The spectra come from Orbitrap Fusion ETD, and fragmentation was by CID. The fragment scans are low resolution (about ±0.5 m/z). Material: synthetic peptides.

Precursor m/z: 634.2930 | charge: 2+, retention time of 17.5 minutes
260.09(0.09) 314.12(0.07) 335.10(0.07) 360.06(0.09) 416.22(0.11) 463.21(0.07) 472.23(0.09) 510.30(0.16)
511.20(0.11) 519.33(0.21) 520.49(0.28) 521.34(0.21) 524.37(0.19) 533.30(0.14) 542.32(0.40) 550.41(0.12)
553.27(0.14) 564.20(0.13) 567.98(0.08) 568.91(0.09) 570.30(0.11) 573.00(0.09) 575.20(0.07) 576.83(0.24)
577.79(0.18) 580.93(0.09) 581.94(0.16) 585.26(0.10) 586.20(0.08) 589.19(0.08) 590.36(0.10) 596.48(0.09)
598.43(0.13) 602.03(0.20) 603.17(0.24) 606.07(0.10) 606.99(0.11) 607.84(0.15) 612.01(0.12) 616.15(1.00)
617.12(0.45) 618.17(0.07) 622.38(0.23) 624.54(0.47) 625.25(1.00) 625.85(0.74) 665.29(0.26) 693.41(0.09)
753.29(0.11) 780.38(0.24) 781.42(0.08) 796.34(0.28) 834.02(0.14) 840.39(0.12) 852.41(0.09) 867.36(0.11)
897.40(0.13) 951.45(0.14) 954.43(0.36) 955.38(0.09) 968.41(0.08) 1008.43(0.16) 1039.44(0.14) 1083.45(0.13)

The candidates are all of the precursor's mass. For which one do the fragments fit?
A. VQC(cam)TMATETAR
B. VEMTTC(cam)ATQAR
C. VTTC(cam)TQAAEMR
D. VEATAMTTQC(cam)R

D
Matched fragment ions of the b and y series: 2 for A, 3 for B, 1 for C and 11 for D.

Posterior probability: 99%
Identified fragments:
y_2 +C(cam)R	335.10
y_3 +Q	463.21
y_4 +T	564.20
y_5 +T	665.29
y_6 +M	796.34
y_7 +A	867.36
y_8 +T	968.41
y_9 +A	1039.44
y_9(2+)	520.49
b_5	472.23
b_6 +M	603.17
a_6	575.20
precursor-H2O(2+)	625.25